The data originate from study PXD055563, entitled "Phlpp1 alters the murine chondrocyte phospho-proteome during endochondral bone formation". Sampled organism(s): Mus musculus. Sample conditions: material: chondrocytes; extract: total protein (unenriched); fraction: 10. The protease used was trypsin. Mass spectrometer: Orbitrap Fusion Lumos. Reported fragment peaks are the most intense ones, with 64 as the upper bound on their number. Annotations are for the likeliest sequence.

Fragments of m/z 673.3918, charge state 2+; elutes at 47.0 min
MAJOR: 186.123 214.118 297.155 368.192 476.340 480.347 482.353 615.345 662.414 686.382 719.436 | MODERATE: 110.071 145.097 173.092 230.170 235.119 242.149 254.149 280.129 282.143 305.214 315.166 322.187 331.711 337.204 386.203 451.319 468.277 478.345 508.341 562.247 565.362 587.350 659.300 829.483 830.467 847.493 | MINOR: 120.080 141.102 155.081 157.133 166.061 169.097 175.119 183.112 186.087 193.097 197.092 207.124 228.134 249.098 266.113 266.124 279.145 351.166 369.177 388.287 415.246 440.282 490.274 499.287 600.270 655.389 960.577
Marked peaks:
297.155: b3-18
719.436: y5
186.123: a2
214.118: b2
662.414: y4
368.192: b4-18
830.467: y6-17
565.362: y3
451.319: y1
508.341: y2
315.166: b3
305.214: intact tag
386.203: b4
173.092: int. TA
847.493: y6
242.149: int. IQ
145.097: int. TA-28
186.087: int. QG
197.092: b2-17
155.081: int. GP
499.287: b5
960.577: y7
369.177: b4-17
Match: NVTAIQGPGGK[+304.2071] - firm, 99%
Share of listed intensity explained: 53%
Cleavages seen: 9 of 10
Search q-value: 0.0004
Protein: Isocitrate dehydrogenase [NAD] subunit alpha, mitochondrial (Idh3a, Q9D6R2)
Protein positions: 67-77
Organism: Mus musculus
Order taken from the database: N1-V2